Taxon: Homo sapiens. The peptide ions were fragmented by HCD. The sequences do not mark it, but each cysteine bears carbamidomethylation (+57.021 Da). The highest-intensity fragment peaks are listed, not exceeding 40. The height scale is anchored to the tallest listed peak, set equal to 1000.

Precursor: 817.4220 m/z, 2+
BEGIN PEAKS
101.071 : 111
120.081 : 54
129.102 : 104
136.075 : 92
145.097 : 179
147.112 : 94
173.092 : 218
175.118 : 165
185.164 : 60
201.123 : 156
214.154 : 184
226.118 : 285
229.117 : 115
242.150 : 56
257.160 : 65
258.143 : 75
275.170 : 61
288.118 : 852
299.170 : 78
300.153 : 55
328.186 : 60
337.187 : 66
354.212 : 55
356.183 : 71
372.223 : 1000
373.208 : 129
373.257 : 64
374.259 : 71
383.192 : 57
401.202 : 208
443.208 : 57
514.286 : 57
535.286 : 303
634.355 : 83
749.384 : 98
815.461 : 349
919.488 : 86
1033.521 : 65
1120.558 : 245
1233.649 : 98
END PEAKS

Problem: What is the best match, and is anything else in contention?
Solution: TADLLSNGIDVYPQK (prob. 0.99)

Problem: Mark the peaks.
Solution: 101.071 [immonium Q], 129.102 [y1-H2O], 136.075 [immonium Y], 145.097 [a2], 147.112 [y1], 173.092 [b2], 201.123 [int LS], 226.118 [int PQ], 229.117 [int DL], 257.160 [y2-H2O], 258.143 [y2-NH3], 275.170 [y2], 288.118 [b3], 300.153 [int ADL], 328.186 [int IDV], 354.212 [y3-H2O], 372.223 [y3], 373.208 [a4], 383.192 [b4-H2O], 401.202 [b4], 514.286 [b5], 535.286 [y4], 634.355 [y5], 749.384 [y6], 919.488 [y8], 1033.521 [y9], 1120.558 [y10], 1233.649 [y11]

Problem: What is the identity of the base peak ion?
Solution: m/z: 372.223 | Ion: y3 | Description: the last 3 residues (PQK), charge 1+